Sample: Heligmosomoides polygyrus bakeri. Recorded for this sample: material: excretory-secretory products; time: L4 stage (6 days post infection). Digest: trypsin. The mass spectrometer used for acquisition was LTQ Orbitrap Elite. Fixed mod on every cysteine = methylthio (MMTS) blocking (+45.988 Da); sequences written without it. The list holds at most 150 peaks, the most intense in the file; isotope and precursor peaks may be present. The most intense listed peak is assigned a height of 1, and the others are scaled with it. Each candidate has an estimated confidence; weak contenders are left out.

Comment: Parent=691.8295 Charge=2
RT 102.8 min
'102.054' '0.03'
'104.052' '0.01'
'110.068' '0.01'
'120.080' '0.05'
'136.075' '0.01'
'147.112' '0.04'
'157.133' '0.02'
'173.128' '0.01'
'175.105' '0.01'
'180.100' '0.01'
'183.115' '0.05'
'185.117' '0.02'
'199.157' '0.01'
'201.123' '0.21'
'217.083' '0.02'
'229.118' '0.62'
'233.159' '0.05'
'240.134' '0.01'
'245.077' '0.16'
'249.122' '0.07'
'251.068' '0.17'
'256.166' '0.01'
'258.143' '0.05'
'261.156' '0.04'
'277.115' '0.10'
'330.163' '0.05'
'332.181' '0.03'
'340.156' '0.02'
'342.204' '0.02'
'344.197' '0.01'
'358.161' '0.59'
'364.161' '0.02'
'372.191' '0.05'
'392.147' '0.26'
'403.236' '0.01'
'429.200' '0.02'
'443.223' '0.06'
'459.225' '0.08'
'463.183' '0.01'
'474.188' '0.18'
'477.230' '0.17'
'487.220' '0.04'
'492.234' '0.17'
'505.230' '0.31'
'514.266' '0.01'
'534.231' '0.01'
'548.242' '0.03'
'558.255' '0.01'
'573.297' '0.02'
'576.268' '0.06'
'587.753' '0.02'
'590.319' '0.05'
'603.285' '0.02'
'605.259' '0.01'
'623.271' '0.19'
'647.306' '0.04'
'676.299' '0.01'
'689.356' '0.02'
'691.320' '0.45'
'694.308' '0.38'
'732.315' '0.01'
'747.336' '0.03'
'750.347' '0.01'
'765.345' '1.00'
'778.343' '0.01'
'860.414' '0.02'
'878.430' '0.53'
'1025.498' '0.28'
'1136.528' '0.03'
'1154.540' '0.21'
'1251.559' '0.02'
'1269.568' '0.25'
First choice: IDEFIAAMTDEK (near certain)
Calculated monoisotopic mass: 1381.6435 Da; Precursor error: +0.7 ppm; Cleavages seen: 9 of 11; Protein's organism: Heligmosomoides polygyrus; Neutral mass: 1381.644 Da
Identified fragments:
102.054	imm. E
104.052	imm. M
120.080	imm. F
147.112	y1
201.123	a2
217.083	internal TD
229.118	b2
245.077	internal DE
256.166	internal IAA
258.143	y2-18
330.163	a3
358.161	b3
392.147	internal DEF
403.236	internal FIAA
487.220	b4-18
492.234	y4
505.230	b4
605.259	y5-18
623.271	y5
676.299	y6-18
689.356	b6
694.308	y6
747.336	y7-18
765.345	y7
860.414	y8-18
878.430	y8
1025.498	y9
1136.528	y10-18
1154.540	y10
1251.559	y11-18
1269.568	y11